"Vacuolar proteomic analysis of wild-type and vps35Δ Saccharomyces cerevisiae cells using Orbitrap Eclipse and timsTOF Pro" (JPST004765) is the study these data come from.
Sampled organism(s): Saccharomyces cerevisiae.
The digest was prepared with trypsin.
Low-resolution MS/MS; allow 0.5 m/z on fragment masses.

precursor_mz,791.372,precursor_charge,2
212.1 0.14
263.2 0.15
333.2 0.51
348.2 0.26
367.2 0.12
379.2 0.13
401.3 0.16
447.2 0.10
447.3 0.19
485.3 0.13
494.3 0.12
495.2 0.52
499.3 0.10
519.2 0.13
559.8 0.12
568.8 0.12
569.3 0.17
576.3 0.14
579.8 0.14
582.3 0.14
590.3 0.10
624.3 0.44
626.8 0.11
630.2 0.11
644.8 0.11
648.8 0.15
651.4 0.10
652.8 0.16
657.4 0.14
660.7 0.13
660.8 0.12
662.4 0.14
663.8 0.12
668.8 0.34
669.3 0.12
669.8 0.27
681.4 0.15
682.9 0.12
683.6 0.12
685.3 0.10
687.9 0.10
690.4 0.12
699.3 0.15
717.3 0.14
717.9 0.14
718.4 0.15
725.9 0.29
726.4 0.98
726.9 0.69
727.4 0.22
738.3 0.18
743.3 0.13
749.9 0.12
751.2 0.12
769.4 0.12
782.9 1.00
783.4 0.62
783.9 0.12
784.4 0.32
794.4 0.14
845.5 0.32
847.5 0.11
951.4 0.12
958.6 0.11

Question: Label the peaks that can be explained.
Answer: y3 +SNL (333.2), y7 (845.5), y8 +L (958.6), b4 (495.2), b5 +E (624.3), b11²⁺ (668.8), b3-H2O (348.2)

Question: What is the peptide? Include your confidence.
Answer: YSDEELRQDISNL
Match confidence: firm, 99%